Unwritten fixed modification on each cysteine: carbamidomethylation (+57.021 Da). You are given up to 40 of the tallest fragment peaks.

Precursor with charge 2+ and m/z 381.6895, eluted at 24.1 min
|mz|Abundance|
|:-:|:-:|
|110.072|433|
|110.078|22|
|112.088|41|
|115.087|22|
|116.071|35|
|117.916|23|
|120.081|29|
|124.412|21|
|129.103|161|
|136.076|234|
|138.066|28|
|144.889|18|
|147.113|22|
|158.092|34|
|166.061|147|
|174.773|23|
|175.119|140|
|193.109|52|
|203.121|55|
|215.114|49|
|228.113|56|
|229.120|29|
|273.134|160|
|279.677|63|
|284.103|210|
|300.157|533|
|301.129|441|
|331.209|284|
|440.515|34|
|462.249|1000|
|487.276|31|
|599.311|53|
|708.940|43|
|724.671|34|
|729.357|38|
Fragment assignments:
y1+ +R	175.119
y3+ +VG	331.209
y4+ +M	462.249
y5+ +H	599.311
y5++	300.157
b2+ +YH	301.129
y1-NH3+	158.092
y2-NH3+	215.114
a2+	273.134
imm. H	110.072
imm. R-NH3	112.088
imm. Y	136.076
Best hit: YHMVGR
Chance of being right: 95%
Modifications: none | Molecular formula: C33H51N11O8S | Monoisotopic mass: 761.3643 Da | Mass error: +0.2 ppm | Explained intensity: 74% | Cleavages seen: 4 of 5 | Stretches of unproven order: V4-G5

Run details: Sample origin: Homo sapiens. Digestion protease: trypsin. Fragmentation | HCD.